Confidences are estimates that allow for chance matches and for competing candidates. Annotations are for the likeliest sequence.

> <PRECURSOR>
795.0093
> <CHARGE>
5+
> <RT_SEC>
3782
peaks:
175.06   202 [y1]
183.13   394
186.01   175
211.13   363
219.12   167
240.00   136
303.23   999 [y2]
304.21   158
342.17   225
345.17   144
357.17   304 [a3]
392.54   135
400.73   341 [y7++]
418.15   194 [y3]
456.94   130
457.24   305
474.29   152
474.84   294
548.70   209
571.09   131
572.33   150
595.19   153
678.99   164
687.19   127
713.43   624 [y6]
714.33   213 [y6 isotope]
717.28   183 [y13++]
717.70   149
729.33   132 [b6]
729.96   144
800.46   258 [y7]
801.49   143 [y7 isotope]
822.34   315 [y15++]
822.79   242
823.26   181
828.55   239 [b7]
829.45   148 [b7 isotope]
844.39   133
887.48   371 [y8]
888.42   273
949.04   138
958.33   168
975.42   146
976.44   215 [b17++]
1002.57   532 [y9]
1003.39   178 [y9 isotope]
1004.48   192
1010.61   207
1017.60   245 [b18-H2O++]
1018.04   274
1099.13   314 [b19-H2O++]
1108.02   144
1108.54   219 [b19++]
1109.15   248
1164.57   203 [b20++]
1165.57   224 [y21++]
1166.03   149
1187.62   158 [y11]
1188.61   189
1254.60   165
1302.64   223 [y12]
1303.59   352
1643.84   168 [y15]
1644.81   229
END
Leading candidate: KQKTENVFVDEPLIHATTYIPLMDNADSSPVVDKR, firm
PTMs: none
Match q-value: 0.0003
From protein: Kinectin (KTN1, Q86UP2)
Stretches of unproven order: K1-N6, F8-I14, H15-T17, T18-Y19, P21-L22, N25-A26, P30-V32

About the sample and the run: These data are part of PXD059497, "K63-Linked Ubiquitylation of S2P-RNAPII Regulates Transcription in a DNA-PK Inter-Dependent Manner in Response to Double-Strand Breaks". Origin (species): Homo sapiens. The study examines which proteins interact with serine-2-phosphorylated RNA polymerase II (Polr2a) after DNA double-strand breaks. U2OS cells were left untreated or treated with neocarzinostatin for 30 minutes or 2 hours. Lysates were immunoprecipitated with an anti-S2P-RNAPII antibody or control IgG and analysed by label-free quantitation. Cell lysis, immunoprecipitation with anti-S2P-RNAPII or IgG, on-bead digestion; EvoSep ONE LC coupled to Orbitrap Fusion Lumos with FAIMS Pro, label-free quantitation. Sample details: strain: U2OS; material: cell lysate immunoprecipitate; treatment: neocarzinostatin; time: 2 h; antibody: control IgG; extract: immunoprecipitation, on-bead digestion. Protein cleavage by trypsin. Fragmentation was carried out by HCD, with Orbitrap Fusion Lumos as the instrument. Fragment masses are of low resolution, good to about 0.5 m/z.